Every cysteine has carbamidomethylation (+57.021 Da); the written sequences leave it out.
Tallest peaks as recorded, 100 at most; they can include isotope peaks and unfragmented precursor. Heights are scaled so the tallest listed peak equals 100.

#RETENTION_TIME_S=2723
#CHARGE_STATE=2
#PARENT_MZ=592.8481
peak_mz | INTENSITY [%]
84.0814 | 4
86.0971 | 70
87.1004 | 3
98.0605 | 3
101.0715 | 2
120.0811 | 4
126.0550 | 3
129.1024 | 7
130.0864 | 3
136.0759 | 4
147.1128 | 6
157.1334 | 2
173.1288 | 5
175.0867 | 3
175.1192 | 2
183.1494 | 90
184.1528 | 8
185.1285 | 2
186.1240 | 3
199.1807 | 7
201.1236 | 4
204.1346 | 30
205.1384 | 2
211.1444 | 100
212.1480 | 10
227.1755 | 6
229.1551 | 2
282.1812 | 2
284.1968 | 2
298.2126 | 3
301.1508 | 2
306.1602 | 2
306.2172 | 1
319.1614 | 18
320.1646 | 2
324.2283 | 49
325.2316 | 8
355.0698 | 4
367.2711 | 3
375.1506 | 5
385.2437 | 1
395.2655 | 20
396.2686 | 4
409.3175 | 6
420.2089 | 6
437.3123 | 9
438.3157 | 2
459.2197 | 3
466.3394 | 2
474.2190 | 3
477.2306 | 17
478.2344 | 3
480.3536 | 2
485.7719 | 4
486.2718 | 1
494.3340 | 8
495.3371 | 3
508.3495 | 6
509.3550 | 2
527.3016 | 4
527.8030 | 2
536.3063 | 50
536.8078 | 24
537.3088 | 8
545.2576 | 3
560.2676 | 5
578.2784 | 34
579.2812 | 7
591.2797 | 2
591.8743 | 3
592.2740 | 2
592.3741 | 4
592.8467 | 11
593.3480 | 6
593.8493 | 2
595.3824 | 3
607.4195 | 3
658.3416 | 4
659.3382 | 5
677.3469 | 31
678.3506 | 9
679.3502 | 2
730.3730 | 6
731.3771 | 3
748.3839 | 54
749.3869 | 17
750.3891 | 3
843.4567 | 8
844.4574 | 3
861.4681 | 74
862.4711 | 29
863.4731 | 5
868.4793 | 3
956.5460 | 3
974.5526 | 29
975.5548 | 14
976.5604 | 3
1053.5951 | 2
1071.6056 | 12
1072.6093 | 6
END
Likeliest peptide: IPILAVTGTN[+0.9840]GK - secure, 99%
Modifications: deamidation on N10
Elemental formula: C53H93N13O17
Monoisotopic mass: 1183.6812 Da
Precursor error: +0.3 ppm
Bond coverage: 11 of 11
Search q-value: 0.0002
Source protein: Cyanophycin synthetase (cphA, P73833)
Observed mass: 1183.682 Da
Labelled peaks: 147.1128 = y1, 204.1346 = y2, 319.1614 = y3, 420.2089 = y4, 477.2306 = y5, 578.2784 = y6, 677.3469 = y7, 748.3839 = y8, 861.4681 = y9, 974.5526 = y10, 1071.6056 = y11, 536.3063 = y11^2+, 211.1444 = b2, 324.2283 = b3, 437.3123 = b4, 508.3495 = b5, 607.4195 = b6, 129.1024 = y1-H2O, 130.0864 = y1-NH3, 186.1240 = y2-H2O, 301.1508 = y3-H2O, 459.2197 = y5-H2O, 560.2676 = y6-H2O, 659.3382 = y7-H2O, 730.3730 = y8-H2O, 843.4567 = y9-H2O, 956.5460 = y10-H2O, 1053.5951 = y11-H2O, 527.3016 = y11-H2O^2+, 306.2172 = b3-H2O, 183.1494 = a2, 409.3175 = a4, 480.3536 = a5, 592.8467 = precursor^2+, 157.1334 = int(LA-CO), 173.1288 = int(VT-CO), 185.1285 = int(LA), 199.1807 = int(IL-CO), 201.1236 = int(VT), 227.1755 = int(IL), 284.1968 = int(LAV), 298.2126 = int(ILA), 375.1506 = int(TGTN[+0.9840]), 385.2437 = int(LAVT), 395.2655 = int(PILA), 494.3340 = int(PILAV), 595.3824 = int(PILAVT), 84.0814 = imm. K-NH3, 86.0971 = imm. L/I, 87.1004 = imm. L/I iso1, 184.1528 = a2 iso1, 205.1384 = y2 iso1, 212.1480 = b2 iso1, 320.1646 = y3 iso1, 325.2316 = b3 iso1, 396.2686 = int(PILA) iso1, 438.3157 = b4 iso1, 478.2344 = y5 iso1, 495.3371 = int(PILAV) iso1, 509.3550 = b5 iso1, 527.8030 = y11-H2O^2+ iso1, 536.8078 = y11^2+ iso1, 537.3088 = y11^2+ iso2, 579.2812 = y6 iso1, 593.3480 = precursor^2+ iso1, 593.8493 = precursor^2+ iso2, 678.3506 = y7 iso1, 679.3502 = y7 iso2, 731.3771 = y8-H2O iso1, 749.3869 = y8 iso1, 750.3891 = y8 iso2, 844.4574 = y9-H2O iso1, 862.4711 = y9 iso1, 863.4731 = y9 iso2, 975.5548 = y10 iso1, 976.5604 = y10 iso2, 1072.6093 = y11 iso1

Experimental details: The biological source of the sample is Synechocystis sp. PCC 6803 substr. GT-I. Sample details: strain: PCC 6803 substrain GT-I; material: cells; medium: BG-11; setting: turbidostat photobioreactor, artificial day-night light regime, 7% CO2. Enzymatic digestion was performed using trypsin. Instrument = Q Exactive HF; fragmentation = HCD.